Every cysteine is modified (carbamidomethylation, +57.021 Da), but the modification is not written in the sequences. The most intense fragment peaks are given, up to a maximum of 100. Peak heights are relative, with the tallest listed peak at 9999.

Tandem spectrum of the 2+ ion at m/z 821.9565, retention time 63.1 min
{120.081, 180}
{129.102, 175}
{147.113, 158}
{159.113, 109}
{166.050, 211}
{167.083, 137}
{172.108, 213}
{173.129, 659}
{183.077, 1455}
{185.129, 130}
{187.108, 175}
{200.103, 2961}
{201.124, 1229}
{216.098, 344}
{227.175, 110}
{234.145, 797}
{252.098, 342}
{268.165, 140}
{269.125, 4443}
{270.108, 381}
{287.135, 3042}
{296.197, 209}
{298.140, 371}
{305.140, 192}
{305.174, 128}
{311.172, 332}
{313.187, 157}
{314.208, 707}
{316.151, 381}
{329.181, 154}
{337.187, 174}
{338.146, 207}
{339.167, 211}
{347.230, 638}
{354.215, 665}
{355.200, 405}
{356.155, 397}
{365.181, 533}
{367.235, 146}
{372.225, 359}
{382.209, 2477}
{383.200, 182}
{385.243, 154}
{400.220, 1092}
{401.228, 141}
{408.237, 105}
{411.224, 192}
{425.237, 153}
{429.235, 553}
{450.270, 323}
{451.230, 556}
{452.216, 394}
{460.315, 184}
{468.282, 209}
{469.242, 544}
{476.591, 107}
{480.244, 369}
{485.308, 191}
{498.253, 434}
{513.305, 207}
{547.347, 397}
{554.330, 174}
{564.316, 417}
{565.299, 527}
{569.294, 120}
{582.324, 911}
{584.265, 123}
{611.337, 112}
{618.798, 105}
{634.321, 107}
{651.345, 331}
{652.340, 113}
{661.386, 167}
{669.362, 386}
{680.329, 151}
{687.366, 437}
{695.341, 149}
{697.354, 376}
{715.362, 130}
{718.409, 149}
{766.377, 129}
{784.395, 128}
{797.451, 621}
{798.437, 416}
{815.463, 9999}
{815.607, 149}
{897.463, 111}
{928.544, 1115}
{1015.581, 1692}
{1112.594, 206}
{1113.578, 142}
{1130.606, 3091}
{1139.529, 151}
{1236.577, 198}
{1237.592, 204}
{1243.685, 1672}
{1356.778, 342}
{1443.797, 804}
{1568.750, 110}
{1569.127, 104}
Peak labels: 147.11 y(1) +K; 234.15 y(2) +S; 347.23 y(3) +L; 460.32 y(4) +L; 547.35 y(5) +S; 661.39 y(6) +N; 718.41 y(7) +G; 815.46 y(8) +P; 408.24 y(8)^2; 928.54 y(9) +L; 1015.58 y(10) +S; 1130.61 y(11) +D; 1243.69 y(12) +I; 1356.78 y(13) +L; 1443.80 y(14) +S; 200.10 b(2) +AQ; 287.14 b(3) +S; 400.22 b(4) +L; 513.31 b(5) +I; 715.36 b(7) +DS; 129.10 y(1)-H2O; 797.45 y(8)-H2O; 798.44 y(8)-NH3; 1112.59 y(11)-H2O; 1113.58 y(11)-NH3; 183.08 b(2)-NH3; 269.13 b(3)-H2O; 270.11 b(3)-NH3; 382.21 b(4)-H2O; 697.35 b(7)-H2O; 172.11 a(2); 372.23 a(4); 485.31 a(5); 687.37 a(7); 173.13 internal SL-CO; 201.12 internal SL; 216.10 internal QS; 227.18 internal LI; 268.17 internal LPG; 296.20 internal SLI-H2O; 298.14 internal IDS-H2O; 311.17 internal QSL-H2O; 314.21 internal SLI; 316.15 internal IDS; 329.18 internal QSL; 355.20 internal SLPG; 356.16 internal PGNS; 429.24 internal SLID; 469.24 internal PGNSL; 582.32 internal PGNSLL
Top candidate: AQSLIDSLPGNSLLSK (99%)
PTMs: none
Precursor error: +2.9 ppm
Intensity explained: 81%
Organism: Verticillium dahliae
Observed mass: 1641.898 Da
Order not fixed by the main ion series: A1-Q2

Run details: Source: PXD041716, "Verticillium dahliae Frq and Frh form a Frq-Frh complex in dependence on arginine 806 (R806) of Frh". Organism of origin: Verticillium dahliae JR2. The sample: strain: JR2; material: mycelium; medium: simulated xylem medium (liquid); time: 2 days. The peptides result from digestion with trypsin. MS instrument: Q Exactive HF | fragmentation: HCD.